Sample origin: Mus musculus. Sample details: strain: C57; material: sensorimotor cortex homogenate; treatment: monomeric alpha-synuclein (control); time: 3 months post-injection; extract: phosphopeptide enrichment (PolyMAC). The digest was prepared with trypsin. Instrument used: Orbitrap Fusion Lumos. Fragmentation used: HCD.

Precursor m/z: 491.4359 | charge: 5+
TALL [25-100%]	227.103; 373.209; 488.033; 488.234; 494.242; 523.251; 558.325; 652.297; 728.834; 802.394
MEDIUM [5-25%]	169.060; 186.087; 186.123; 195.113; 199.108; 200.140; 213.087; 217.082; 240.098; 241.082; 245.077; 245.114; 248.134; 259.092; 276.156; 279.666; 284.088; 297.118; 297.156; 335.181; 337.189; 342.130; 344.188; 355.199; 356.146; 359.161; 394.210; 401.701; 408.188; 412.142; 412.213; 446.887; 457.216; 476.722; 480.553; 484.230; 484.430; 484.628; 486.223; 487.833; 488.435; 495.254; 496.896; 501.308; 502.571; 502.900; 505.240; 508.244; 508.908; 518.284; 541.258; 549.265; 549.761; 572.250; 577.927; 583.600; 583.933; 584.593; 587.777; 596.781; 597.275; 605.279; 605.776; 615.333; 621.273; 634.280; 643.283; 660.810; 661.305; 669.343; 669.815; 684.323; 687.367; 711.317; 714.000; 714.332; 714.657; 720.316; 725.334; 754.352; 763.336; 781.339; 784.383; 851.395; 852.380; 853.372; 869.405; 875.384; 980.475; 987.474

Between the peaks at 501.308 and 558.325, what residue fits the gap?
Gap of 57.017 observed, consistent with residue mass 57.021 for glycine (G).

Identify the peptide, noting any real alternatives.
QGKPEEEAKPDEQGQDEGKPEK
Confidence: 99%
Next best: none

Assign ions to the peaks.
169.060 is b2-NH3; 186.087 is b2; 186.123 is int. GK; 199.108 is int. PE-CO; 200.140 is int. AK; 213.087 is int. PD; 217.082 is int. DE-CO; 227.103 is int. PE; 241.082 is int. EE-H2O; 245.077 is int. DE; 259.092 is int. EE; 276.156 is y2; 279.666 is y5^2; 297.156 is b3-NH3; 335.181 is y6-H2O^2; 342.130 is int. PDE; 344.188 is y6^2; 355.199 is y3-H2O; 356.146 is int. PEE; 373.209 is y3; 394.210 is b4-NH3; 401.701 is y7^2; 457.216 is y8-NH3^2; 486.223 is y13^3; 487.833 is precursor-H2O^5; 488.033 is precursor-NH3^5; 488.234 is precursor-NH3^5+i; 488.435 is precursor-NH3^5+2i; 494.242 is y9^2; 501.308 is y4; 523.251 is b5-NH3; 549.265 is y10-H2O^2; 549.761 is y10-NH3^2; 558.325 is y5; 596.781 is b11-NH3^2; 652.297 is b6-NH3; 660.810 is b12-H2O^2; 661.305 is b12-NH3^2; 669.815 is b12^2; 684.323 is int. PEEEAK; 687.367 is y6; 714.000 is y19^3; 714.332 is y19^3+i; 720.316 is y13-NH3^2; 725.334 is b13-NH3^2; 728.834 is y13^2; 781.339 is b7-NH3; 784.383 is y7-H2O; 802.394 is y7; 851.395 is b8-H2O; 852.380 is b8-NH3; 869.405 is b8; 875.384 is b16-NH3^2; 980.475 is b9-NH3; 987.474 is y9

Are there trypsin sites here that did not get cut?
Missed cleavages: none.

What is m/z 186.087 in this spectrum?
The annotation at m/z 186.087 is b2, which stands for the first 2 residues (QG), charge 1+.

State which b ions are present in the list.
b2, b8 and b12.